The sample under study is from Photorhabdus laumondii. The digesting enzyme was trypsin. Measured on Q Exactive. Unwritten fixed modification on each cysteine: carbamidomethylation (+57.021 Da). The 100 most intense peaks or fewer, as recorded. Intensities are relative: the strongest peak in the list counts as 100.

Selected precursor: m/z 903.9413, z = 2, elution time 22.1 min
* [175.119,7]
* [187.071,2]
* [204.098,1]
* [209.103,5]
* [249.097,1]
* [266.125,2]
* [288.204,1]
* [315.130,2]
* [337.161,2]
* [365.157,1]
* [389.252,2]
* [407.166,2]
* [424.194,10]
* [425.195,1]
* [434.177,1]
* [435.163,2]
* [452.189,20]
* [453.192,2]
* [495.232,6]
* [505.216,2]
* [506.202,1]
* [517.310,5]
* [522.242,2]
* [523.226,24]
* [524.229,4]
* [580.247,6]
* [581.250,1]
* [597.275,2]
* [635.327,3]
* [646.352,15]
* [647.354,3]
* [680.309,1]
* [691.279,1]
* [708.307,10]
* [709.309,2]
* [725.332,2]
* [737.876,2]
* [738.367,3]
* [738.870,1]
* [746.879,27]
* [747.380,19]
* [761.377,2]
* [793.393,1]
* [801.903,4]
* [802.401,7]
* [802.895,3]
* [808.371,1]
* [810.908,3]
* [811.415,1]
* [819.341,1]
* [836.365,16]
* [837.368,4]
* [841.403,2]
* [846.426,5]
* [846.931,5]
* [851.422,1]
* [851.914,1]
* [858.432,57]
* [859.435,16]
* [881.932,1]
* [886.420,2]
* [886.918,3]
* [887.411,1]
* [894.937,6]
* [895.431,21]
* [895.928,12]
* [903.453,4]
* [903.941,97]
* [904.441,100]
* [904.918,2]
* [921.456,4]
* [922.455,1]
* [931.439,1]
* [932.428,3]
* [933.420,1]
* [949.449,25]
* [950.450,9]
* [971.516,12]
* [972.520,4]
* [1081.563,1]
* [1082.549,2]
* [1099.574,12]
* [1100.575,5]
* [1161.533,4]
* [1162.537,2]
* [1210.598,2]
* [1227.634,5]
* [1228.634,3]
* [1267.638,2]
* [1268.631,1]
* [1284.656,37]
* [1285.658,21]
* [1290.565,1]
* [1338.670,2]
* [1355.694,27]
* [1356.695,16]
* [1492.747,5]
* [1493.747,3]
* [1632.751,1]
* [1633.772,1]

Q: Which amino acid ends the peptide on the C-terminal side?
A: R (arginine).

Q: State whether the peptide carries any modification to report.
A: No, none.

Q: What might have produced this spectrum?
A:
1) DAQHAGQQIPDEQTLR - 99%

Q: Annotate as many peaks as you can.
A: 904.441 parent^2+ isotope; 903.941 parent^2+; 858.432 y7; 1284.656 y11; 1355.694 y12; 746.879 y13^2+; 949.449 b9; 523.226 b5; 895.431 parent-NH3^2+; 1285.658 y11 isotope; 452.189 b4; 747.380 y13^2+ isotope; 859.435 y7 isotope; 1356.695 y12 isotope; 836.365 b8; 646.352 y5; 895.928 parent-NH3^2+ isotope; 971.516 y8; 1099.574 y9; 424.194 a4; 708.307 b7; 950.450 b9 isotope; 802.401 y14-NH3^2+; 175.119 y1; 580.247 b6; 495.232 a5; 894.937 parent-H2O^2+; 1492.747 y13; 209.103 int. HA; 1227.634 y10; 846.426 y15^2+; 1100.575 y9 isotope; 846.931 y15^2+ isotope; 517.310 y4; 972.520 y8 isotope; 837.368 b8 isotope; 524.229 b5 isotope; 1161.533 b11; 801.903 y14-H2O^2+; 921.456 a9; 1493.747 y13 isotope; 738.367 y13-NH3^2+; 647.354 y5 isotope; 932.428 b9-NH3; 810.908 y14^2+; 1228.634 y10 isotope; 802.895 y14-NH3^2+ isotope; 1267.638 y11-NH3; 453.192 b4 isotope; 187.071 b2; 709.309 b7 isotope; 389.252 y3; 841.403 y7-NH3; 315.130 b3; 1082.549 y9-NH3; 1162.537 b11 isotope; 761.377 y6; 505.216 b5-H2O; 337.161 int. AQH; 1338.670 y12-NH3; 266.125 int. QH; 1210.598 y10-NH3; 737.876 y13-H2O^2+; 435.163 b4-NH3; 819.341 b8-NH3; 506.202 b5-NH3; 288.204 y2; 811.415 y14^2+ isotope; 1290.565 b12; 931.439 b9-H2O; 581.250 b6 isotope; 1633.772 b15 isotope; 1268.631 y11-NH3 isotope; 808.371 b15-NH3^2+; 425.195 a4 isotope; 680.309 a7; 434.177 b4-H2O; 1081.563 y9-H2O; 922.455 a9 isotope; 738.870 y13-NH3^2+ isotope; 1632.751 b15; 933.420 b9-NH3 isotope; 691.279 b7-NH3

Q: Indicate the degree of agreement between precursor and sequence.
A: Using the theoretical m/z of 903.9401, one obtains an error of +1.3 ppm.